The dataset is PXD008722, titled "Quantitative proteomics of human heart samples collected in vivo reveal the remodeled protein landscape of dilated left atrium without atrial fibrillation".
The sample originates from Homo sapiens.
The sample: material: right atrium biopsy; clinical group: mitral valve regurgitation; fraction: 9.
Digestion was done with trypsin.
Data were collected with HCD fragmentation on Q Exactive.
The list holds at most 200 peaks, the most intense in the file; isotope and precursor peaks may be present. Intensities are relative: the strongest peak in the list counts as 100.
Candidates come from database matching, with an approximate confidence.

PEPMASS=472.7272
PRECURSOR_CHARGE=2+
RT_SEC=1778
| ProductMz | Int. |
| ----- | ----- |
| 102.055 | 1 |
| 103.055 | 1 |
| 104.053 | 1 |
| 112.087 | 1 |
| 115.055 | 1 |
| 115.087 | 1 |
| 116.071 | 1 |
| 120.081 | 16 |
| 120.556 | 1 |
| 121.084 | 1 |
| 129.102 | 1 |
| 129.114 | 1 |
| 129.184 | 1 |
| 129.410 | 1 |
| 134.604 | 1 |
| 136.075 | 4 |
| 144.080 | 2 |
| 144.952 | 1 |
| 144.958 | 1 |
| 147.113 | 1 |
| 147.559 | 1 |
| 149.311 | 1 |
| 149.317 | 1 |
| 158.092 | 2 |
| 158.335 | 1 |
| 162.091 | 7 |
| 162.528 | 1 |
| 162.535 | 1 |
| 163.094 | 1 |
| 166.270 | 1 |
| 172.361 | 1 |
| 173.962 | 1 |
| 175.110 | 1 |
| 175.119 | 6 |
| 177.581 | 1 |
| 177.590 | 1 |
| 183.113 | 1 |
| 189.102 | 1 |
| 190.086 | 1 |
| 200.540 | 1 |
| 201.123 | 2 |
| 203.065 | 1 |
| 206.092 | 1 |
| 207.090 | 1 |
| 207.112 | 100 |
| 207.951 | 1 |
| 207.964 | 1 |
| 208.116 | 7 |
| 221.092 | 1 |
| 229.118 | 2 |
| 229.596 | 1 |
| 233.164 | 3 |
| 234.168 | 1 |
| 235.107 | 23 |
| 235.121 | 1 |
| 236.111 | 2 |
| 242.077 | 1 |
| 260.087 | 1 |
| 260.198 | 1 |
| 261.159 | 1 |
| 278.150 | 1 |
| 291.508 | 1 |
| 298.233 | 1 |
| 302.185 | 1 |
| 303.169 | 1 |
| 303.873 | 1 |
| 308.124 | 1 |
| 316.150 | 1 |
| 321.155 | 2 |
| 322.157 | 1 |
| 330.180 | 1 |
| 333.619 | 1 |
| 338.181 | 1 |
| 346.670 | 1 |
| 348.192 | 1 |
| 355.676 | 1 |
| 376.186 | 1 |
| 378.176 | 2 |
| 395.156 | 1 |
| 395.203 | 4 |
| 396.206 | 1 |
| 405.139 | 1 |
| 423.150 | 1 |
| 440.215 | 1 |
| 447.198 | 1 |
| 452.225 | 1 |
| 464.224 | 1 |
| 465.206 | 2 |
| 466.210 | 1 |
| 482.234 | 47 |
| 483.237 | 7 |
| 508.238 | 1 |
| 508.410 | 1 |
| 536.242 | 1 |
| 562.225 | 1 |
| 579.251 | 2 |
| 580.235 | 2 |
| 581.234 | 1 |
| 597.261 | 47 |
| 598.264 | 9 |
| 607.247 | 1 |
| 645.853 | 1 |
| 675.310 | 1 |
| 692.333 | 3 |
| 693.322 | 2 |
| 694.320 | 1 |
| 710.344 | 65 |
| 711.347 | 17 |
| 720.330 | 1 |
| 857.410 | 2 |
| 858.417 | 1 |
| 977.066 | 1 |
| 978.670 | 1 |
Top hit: SFLDSGYR
Match confidence: 0.99
Mods: none | Theoretical neutral mass: 943.4399 Da | Precursor mass error: -0.1 ppm | Order not fixed by the main ion series: none
Assigned peaks: 112.087: imm. R-NH3 | 120.081: imm. F | 121.084: imm. F iso1 | 129.114: imm. R | 136.075: imm. Y | 158.092: y1-NH3 | 175.119: y1 | 201.123: int LD-CO | 203.065: int DS | 207.112: a2 | 208.116: a2 iso1 | 221.092: int GY | 229.118: int LD | 233.164: int FL-CO | 234.168: int FL-CO iso1 | 235.107: b2 | 236.111: b2 iso1 | 242.077: int DSG-H2O | 260.087: int DSG | 261.159: int FL | 308.124: int SGY | 316.150: int LDS | 321.155: y2-NH3 | 322.157: y2-NH3 iso1 | 330.180: b3-H2O | 338.181: y2 | 346.670: y6-H2O++ | 348.192: b3 | 355.676: y6++ | 376.186: int FLD | 378.176: y3-NH3 | 395.203: y3 | 396.206: y3 iso1 | 423.150: int DSGY | 464.224: y4-H2O | 465.206: y4-NH3 | 466.210: y4-NH3 iso1 | 482.234: y4 | 483.237: y4 iso1 | 579.251: y5-H2O | 580.235: y5-NH3 | 581.234: y5-NH3 iso1 | 597.261: y5 | 598.264: y5 iso1 | 692.333: y6-H2O | 693.322: y6-NH3 | 694.320: y6-NH3 iso1 | 710.344: y6 | 711.347: y6 iso1 | 857.410: y7 | 858.417: y7 iso1